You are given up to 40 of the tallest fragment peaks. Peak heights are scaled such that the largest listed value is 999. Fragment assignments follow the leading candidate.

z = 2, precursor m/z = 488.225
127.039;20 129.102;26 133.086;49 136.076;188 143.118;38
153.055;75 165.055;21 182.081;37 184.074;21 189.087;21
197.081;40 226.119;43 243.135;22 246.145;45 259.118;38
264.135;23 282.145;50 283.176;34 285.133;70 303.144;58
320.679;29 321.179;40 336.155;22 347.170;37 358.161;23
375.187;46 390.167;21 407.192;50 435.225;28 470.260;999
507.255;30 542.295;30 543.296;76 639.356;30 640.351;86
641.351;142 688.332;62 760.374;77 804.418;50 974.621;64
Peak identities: 182.081 = y1 +Y | 407.192 = y3 +PQ | 688.332 = y6 +PPS | 390.167 = y3-17 | 189.087 = a2 | 136.076 = imm Y
Call: ESAPPSPQY (confidence 90%)
Modified residues: none
Monoisotopic mass: 974.4345 Da
Bond coverage: 3 of 8
Protein match: Gamma-glutamylcyclotransferase (GGCT, O75223)
Species: Homo sapiens
Measured neutral mass: 974.435 Da

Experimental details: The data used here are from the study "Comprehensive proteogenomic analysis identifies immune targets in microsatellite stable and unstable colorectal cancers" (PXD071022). Source species: Homo sapiens. Recorded for this sample: material: primary tumor tissue (sigmoid colon); clinical group: colon adenocarcinoma; extract: HLA class I peptides (W6/32 immunoprecipitation). Peptides analyzed as is, no protease digest. Acquisition instrument: Orbitrap Ascend.